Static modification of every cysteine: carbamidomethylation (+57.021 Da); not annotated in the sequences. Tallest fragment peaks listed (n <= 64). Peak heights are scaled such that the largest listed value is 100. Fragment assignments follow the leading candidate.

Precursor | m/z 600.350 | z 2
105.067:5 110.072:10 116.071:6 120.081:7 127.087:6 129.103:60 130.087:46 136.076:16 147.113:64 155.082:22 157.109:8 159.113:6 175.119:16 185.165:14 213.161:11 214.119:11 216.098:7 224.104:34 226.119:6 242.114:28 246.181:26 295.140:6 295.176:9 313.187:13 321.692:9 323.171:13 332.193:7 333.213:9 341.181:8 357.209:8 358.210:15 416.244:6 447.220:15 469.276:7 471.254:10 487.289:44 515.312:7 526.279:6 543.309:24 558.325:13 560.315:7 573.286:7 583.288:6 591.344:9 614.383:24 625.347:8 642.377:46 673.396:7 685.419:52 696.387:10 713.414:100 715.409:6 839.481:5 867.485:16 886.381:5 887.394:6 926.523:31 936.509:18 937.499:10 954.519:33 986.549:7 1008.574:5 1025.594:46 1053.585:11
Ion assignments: int. PG-CO = 127.087; y1-H2O = 129.103; y1-NH3 = 130.087; y1 = 147.113; int. PG = 155.082; int. PGS-H2O = 224.104; int. APG = 226.119; int. PGS = 242.114; y2 = 246.181; b6++ = 321.692; y3 = 333.213; int. PGSV = 341.181; b7++ = 357.209; y5-H2O = 469.276; y5 = 487.289; a5 = 515.312; b5-NH3 = 526.279; b5 = 543.309; y6 = 558.325; precursor-H2O++ = 591.344; a6 = 614.383; b6-NH3 = 625.347; b6 = 642.377; a7 = 685.419; b7-NH3 = 696.387; b7 = 713.414; b9 = 867.485; a10 = 926.523; b10-H2O = 936.509; b10-NH3 = 937.499; b10 = 954.519; a11 = 1025.594; b11 = 1053.585
Best match: RGMVVVAPGSVK
Probability: 0.99
Mods: none; Molecular formula: C52H94N16O14S; Monoisotopic mass: 1198.6856 Da; Backbone bonds with an ion: 6 of 11; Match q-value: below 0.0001; Order not shown by the fragments: R1-V5, P8-G9

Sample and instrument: Source organism: Neurospora crassa. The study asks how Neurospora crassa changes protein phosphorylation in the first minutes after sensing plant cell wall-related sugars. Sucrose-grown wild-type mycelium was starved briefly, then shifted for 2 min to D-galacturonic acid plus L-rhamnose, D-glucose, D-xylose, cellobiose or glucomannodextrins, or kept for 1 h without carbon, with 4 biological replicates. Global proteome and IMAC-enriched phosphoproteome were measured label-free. Sample details: strain: FGSC 2489; genotype: wild type; medium: Vogel's salts, pre-grown on 2% sucrose; treatment: D-xylose; dose: 2 mM; time: 2 minute. Proteolysis was carried out with trypsin. Measurements were performed with Q Exactive as the instrument.